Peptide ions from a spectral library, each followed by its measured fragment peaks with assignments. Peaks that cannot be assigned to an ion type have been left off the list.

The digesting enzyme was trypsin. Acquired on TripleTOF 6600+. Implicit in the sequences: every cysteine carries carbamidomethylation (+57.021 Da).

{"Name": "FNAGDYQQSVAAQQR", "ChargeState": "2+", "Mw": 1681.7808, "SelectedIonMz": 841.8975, "peak_list": [[887.467,100,"y8"],[759.408,95,"y7"],[573.305,52,"y5"],[1350.654,48,"y12"],[1682.786,34,"prec"],[502.280,33,"y4"],[1178.601,29,"y10"],[1015.516,24,"y9"],[262.121,24,"b2"],[431.234,24,"y3"],[1293.628,19,"y11"],[672.379,19,"y6"],[924.385,19,"b8"],[1092.489,19,"b10-H2O"],[175.121,14,"y1"],[505.205,14,"b5"],[358.136,10,"int. NAGD"],[488.180,10,"b5-NH3"],[651.237,10,"b6-NH3"],[870.446,10,"y8-NH3"]]}
Posterior probability: 0.99